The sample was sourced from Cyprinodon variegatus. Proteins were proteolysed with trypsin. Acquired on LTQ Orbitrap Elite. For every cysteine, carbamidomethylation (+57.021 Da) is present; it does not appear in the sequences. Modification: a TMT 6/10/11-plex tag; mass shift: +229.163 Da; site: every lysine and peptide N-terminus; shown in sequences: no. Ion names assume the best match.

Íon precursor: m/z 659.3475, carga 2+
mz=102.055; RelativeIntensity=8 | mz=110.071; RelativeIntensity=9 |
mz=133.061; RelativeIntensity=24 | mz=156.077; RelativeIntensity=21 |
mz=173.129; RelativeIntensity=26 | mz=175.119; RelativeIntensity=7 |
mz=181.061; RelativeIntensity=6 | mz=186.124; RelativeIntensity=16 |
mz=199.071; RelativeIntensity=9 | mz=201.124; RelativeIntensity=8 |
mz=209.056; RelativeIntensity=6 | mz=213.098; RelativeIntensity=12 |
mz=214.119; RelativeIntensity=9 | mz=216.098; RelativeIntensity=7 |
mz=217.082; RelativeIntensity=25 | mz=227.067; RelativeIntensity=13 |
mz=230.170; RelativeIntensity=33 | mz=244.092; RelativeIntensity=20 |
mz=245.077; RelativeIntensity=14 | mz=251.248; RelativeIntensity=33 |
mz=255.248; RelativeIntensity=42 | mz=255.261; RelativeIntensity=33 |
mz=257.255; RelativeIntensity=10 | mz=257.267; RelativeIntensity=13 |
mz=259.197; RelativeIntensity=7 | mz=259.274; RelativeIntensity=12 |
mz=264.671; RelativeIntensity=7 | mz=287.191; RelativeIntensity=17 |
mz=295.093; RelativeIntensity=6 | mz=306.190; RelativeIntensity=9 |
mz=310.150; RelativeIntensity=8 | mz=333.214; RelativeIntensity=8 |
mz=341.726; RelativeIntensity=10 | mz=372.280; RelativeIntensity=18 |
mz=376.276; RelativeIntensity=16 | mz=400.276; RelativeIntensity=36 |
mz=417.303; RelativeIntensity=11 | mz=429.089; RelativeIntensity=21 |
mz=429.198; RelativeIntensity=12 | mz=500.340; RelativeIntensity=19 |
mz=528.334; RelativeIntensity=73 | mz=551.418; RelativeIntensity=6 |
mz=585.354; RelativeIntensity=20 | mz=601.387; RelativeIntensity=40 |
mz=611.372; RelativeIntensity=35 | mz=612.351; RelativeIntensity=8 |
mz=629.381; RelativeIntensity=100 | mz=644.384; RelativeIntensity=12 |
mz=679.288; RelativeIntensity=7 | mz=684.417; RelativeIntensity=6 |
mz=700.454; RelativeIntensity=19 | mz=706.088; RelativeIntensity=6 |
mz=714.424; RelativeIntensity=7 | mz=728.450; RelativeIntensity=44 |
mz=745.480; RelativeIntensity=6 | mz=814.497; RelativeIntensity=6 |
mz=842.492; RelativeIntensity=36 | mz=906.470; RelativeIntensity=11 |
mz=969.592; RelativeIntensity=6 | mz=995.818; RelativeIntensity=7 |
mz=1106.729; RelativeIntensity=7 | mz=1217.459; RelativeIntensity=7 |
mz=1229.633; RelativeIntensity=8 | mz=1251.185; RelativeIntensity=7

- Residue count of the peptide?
  Peptide length = 10 residues.

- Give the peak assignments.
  {"immonium E": 102.06, "y1": 133.06, "internal-TV-28": 173.13, "internal-VN-28": 186.12, "internal-TV": 201.12, "internal-VN": 214.12, "cleaved tag": 230.17, "y2-18": 244.09, "y2-17": 245.08, "a1": 259.20, "b1": 287.19, "a2": 372.28, "b2": 400.28, "a3": 500.34, "b3": 528.33, "a4": 601.39, "b4-18": 611.37, "b4-17": 612.35, "b4": 629.38, "a5": 700.45, "b5": 728.45, "a6": 814.50, "b6": 842.49}

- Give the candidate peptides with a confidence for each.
  GLQTVNVDEN
Conf.: 0.99

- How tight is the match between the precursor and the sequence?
  m/z calculated: 659.3460. Resulting error: +2.2 ppm.

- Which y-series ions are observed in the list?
  y1.

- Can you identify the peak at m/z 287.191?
  At m/z 287.191: b1, corresponding to the first residue (G), charge 1+.